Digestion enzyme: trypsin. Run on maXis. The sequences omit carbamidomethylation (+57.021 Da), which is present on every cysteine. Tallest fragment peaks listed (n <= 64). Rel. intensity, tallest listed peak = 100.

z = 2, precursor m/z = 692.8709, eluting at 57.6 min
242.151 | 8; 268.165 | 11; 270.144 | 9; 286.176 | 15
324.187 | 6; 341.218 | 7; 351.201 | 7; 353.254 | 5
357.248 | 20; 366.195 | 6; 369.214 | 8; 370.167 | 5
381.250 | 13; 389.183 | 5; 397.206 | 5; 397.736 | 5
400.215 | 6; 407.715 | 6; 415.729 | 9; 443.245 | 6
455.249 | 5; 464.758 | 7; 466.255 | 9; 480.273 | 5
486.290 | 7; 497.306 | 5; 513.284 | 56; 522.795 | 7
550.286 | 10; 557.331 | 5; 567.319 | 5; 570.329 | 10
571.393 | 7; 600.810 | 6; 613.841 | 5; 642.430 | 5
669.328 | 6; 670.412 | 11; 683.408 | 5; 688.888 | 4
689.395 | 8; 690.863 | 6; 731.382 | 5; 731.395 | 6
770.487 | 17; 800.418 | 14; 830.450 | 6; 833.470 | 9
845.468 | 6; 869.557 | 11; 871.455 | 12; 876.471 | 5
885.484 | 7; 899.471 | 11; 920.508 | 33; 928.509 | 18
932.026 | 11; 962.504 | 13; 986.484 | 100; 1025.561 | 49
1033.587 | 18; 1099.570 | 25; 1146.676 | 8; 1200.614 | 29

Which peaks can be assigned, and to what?
570.329 [y4+] | 800.418 [y6+] | 871.455 [y7+] | 986.484 [y8+] | 1099.570 [y9+] | 550.286 [y9++] | 1200.614 [y10+] | 600.810 [y10++] | 286.176 [b3+] | 268.165 [b3-H2O+] | 381.250 [b4-H2O+] | 567.319 [b6-H2O+]

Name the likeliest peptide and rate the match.
AITIN[Deamidated]ATEYIFK
Est. probability: 0.99